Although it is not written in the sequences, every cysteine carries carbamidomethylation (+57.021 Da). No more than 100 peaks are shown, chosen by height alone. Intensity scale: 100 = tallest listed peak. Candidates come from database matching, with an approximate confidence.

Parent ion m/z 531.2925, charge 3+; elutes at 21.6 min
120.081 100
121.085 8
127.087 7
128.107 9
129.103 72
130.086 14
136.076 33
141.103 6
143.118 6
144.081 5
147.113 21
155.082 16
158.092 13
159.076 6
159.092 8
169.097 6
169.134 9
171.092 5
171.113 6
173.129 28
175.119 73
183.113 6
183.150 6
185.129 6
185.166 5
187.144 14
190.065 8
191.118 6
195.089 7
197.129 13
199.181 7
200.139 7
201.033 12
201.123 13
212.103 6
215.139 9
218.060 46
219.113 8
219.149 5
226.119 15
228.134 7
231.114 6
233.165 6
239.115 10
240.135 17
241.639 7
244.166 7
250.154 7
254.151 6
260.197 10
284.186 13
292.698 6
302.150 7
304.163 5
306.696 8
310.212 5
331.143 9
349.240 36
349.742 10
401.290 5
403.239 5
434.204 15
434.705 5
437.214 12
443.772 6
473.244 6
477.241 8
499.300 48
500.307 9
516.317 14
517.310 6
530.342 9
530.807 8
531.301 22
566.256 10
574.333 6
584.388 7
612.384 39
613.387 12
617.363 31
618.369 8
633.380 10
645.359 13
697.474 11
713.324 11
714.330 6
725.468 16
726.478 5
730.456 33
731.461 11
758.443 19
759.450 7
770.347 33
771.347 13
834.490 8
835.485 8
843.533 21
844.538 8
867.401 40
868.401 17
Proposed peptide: KRVDIIPGFEFDR
Reliability: 0.99
Modifications: none
Elemental formula: C73H114N20O20
Calculated monoisotopic mass: 1590.8518 Da
Precursor error: +2.4 ppm
Matched intensity: 38%
Backbone bonds with an ion: 8 of 12
Protein match: Aminopeptidase B (RNPEP, Q9H4A4)
Species: Homo sapiens
Neutral mass: 1590.856 Da
Assignments: 175.119 is y1, 437.214 is y3, 219.113 is y3++, 566.256 is y4, 713.324 is y5, 770.347 is y6, 867.401 is y7, 434.204 is y7++, 499.300 is b4, 250.154 is b4++, 612.384 is b5, 306.696 is b5++, 725.468 is b6, 158.092 is y1-NH3, 241.639 is b4-NH3++, 584.388 is a5, 697.474 is a6, 302.150 is int. PGF, 120.081 is imm. F, 121.085 is imm. F 13C, 434.705 is y7++ 13C, 500.307 is b4 13C, 613.387 is b5 13C, 714.330 is y5 13C, 726.478 is b6 13C, 771.347 is y6 13C, 868.401 is y7 13C

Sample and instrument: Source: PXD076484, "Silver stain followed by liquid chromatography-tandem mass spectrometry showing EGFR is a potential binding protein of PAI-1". Sample source (organism): Homo sapiens. The sample: strain: Panc-1; material: pancreatic ductal adenocarcinoma cells; treatment: pull-down with bait Flag-PAI-1; extract: anti-Flag immunoprecipitate. Digestion of the proteins employed trypsin. Recorded with HCD fragmentation (instrument: Q Exactive Plus).